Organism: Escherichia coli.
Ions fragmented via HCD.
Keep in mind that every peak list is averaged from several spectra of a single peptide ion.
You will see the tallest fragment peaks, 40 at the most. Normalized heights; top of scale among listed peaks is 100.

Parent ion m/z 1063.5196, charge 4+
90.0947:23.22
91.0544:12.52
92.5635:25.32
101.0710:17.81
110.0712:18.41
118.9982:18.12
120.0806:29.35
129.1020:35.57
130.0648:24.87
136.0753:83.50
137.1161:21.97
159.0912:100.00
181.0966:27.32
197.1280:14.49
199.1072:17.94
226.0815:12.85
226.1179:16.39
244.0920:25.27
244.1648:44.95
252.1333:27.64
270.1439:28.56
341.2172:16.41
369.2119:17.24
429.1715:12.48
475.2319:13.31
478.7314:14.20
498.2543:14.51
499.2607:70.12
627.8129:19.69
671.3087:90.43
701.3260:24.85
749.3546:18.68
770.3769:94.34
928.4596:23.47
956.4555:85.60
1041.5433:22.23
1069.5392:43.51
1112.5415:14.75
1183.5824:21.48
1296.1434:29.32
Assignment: RLGGN[+0.9840]GDVWLNANEYPTAVEFQLTQQTLNRYPECQPK (90%)
Matched intensity: 85% | Protein: Histidinol-phosphate aminotransferase (hisC, P06986) | Residues: 25-61 | Residues the ladder does not order: R1-N5, G6-D7, N13-E14, P16-Y31, P32-E33, C34-Q35, P36-K37
Interpreted peaks: [(159.0912, "immonium W"), (770.3769, "b8"), (671.3087, "b7"), (956.4555, "b9"), (136.0753, "immonium Y"), (499.2607, "b5"), (244.1648, "y2"), (1069.5392, "b10"), (129.1020, "y1-H2O"), (120.0806, "immonium F"), (1296.1434, "y22^2+"), (270.1439, "PTA internal"), (252.1333, "PTA-H2O internal"), (181.0966, "PT-H2O internal"), (244.0920, "NE internal"), (701.3260, "y6"), (928.4596, "a9"), (1041.5433, "a10"), (1183.5824, "b11"), (627.8129, "b12^2+"), (749.3546, "b14^2+"), (199.1072, "PT internal"), (101.0710, "immonium Q"), (369.2119, "PTAV internal"), (226.1179, "QP internal"), (498.2543, "PTAVE internal"), (478.7314, "b9^2+"), (475.2319, "y4"), (226.0815, "NE-H2O internal"), (429.1715, "NANE internal")]